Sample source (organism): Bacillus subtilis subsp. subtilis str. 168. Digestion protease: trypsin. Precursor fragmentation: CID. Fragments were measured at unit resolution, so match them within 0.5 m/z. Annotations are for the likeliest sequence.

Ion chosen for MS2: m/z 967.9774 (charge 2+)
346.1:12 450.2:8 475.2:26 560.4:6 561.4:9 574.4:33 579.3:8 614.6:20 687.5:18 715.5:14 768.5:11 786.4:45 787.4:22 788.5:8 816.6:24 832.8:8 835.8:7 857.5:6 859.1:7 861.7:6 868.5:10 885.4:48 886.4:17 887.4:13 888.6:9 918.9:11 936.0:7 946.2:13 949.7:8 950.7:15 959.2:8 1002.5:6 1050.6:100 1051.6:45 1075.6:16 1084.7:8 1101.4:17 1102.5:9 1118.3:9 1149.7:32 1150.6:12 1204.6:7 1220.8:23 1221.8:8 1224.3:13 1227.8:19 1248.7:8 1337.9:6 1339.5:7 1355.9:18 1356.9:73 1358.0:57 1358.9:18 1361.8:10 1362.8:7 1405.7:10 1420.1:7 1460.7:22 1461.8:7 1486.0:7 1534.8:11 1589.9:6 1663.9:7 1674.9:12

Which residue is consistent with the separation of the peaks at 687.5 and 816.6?
With a residue mass of 129.0, glutamate (E) matches the gap of 129.1.

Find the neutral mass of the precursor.
A neutral mass of 1933.940 Da follows from (m/z − 1.00728) × 2.

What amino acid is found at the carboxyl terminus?
R = arginine.

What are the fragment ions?
346.1,y3 +GNR
475.2,y4 +E
574.4,y5 +V
687.5,y6 +I
816.6,y7 +E
1050.6,y9 +SF
1149.7,y10 +V
1220.8,y11 +A
1405.7,y13 +GQ
1534.8,y14 +E
1663.9,y15 +E
832.8,y15++
715.5,b6
786.4,b7 +A
885.4,b8 +V
1248.7,b11 +SFE
1361.8,b12 +I
1460.7,b13 +V
1589.9,b14 +E
768.5,b7-H2O
868.5,b8-NH3
857.5,a8
959.2,precursor-H2O++
787.4,b7 M+1
886.4,b8 M+1
1051.6,y9 M+1
1150.6,y10 M+1
1221.8,y11 M+1
1362.8,b12 M+1
1461.8,b13 M+1

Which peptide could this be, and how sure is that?
(+57.02)-TLEEGQAVSFEIVEGNR
Estimated confidence: 0.85
Lower-ranked matches: anything else (0.15)